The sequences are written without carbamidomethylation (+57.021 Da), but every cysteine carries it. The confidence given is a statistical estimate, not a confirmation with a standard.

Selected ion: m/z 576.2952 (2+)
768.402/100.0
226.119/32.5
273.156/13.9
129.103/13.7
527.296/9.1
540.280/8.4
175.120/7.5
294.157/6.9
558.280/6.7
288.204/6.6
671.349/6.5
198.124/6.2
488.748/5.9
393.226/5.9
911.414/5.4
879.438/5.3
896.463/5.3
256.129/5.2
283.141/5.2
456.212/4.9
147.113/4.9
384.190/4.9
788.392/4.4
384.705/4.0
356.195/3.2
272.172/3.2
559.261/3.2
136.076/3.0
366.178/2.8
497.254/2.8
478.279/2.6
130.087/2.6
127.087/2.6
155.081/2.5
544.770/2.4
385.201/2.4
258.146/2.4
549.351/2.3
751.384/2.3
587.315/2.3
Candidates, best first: {"TGPQPGSPSAPR": 0.99}
Formula: C48H78N16O17
Theoretical neutral mass: 1150.5731 Da
Error: +2.4 ppm
Matched intensity: 66%
Bonds covered: 6 of 11
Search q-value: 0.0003
Annotated peaks:
* 175.120 = y1
* 272.172 = y2
* 527.296 = y5
* 671.349 = y7
* 768.402 = y8
* 384.705 = y8(2+)
* 896.463 = y9
* 256.129 = b3
* 384.190 = b4
* 879.438 = y9-17
* 488.748 = y10-17(2+)
* 366.178 = b4-18
* 356.195 = a4
* 127.087 = internal GP-28
* 155.081 = internal GP
* 198.124 = internal PQ-28
* 226.119 = internal PQ
* 283.141 = internal GPQ

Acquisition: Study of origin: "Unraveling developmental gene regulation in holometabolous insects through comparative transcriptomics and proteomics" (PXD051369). Taxonomy: Bombyx mori. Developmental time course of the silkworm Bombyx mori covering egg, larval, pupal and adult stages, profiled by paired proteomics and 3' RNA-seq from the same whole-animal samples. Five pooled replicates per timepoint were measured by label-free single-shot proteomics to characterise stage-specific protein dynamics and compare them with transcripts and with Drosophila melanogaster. The sample was digested using trypsin. How were the spectra acquired? On Orbitrap Exploris 480, using HCD.